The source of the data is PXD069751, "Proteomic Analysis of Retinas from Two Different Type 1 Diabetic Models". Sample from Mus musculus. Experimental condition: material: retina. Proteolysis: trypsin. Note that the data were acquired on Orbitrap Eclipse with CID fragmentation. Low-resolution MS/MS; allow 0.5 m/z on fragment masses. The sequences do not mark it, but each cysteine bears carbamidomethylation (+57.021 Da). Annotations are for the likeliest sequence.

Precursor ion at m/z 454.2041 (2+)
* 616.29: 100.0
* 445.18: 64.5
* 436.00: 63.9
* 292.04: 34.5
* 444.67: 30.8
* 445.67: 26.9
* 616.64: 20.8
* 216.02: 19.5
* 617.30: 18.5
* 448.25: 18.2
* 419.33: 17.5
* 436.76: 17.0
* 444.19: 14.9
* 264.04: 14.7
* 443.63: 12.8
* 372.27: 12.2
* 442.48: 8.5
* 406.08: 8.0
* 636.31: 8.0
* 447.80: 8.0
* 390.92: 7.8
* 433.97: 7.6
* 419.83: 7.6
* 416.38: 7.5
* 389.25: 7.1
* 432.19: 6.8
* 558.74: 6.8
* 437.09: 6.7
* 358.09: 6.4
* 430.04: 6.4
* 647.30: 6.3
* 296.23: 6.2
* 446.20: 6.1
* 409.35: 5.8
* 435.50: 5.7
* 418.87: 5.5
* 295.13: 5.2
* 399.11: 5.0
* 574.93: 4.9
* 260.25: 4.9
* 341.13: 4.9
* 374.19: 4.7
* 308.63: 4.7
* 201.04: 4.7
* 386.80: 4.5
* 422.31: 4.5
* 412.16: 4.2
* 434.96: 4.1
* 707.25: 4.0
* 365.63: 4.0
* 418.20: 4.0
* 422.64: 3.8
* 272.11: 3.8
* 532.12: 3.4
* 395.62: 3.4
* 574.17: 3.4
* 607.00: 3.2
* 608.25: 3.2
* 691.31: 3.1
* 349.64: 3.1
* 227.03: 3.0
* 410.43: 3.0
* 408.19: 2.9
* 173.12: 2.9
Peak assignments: y2-H2O+ at 216.02, a2+ at 264.04, b2+ at 292.04, b3+ at 389.25, y4-H2O+ at 444.19, precursor-H2O++ at 445.18, y6+ at 616.29
Peptide: CMPGEVSK [fairly confident]
Molecular formula: C36H62N10O13S2
Theoretical neutral mass: 906.3939 Da
Explained intensity: 35%
Bond coverage: 2 of 7
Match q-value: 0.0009
Organism: Mus musculus
Observed mass: 906.394 Da